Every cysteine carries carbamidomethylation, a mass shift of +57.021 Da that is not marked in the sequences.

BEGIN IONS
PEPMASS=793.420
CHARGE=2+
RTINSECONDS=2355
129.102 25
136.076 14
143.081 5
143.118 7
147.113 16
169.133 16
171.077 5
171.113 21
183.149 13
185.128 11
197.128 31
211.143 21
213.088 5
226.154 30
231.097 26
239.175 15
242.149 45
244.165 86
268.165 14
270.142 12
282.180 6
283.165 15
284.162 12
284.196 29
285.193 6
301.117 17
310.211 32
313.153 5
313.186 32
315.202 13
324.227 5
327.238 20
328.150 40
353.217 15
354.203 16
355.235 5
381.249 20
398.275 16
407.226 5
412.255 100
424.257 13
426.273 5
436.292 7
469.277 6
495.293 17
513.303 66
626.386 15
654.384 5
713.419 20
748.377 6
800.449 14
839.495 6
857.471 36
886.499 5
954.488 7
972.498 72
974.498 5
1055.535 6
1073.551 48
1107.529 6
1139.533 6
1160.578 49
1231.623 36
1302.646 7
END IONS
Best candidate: LGLAASTN[Deamidated]GSSITPAPK
Match probability: 99%
Modifications: deamidation on N8
Chemical formula: C68H116N18O25
Monoisotopic mass: 1584.8359 Da
Cleavages seen: 15 of 16
Order taken from the database: L1-G2
Peak identities:
129.102,y1-H2O
143.081,internal AA
143.118,a2
147.113,y1
171.113,b2
185.128,internal LA
226.154,y2-H2O
242.149,internal GLA
244.165,y2
270.142,internal TPA
284.196,b3
313.186,internal GLAA
315.202,y3
327.238,a4
355.235,b4
398.275,a5
412.255,y4
426.273,b5
495.293,b6-H2O
513.303,b6
626.386,y6
713.419,y7
800.449,y8
857.471,y9
954.488,y10-H2O
972.498,y10
1055.535,b12-H2O
1073.551,b12
1160.578,y12
1231.623,y13
1302.646,y14

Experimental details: The biological material was derived from Homo sapiens. Fragmentation: HCD.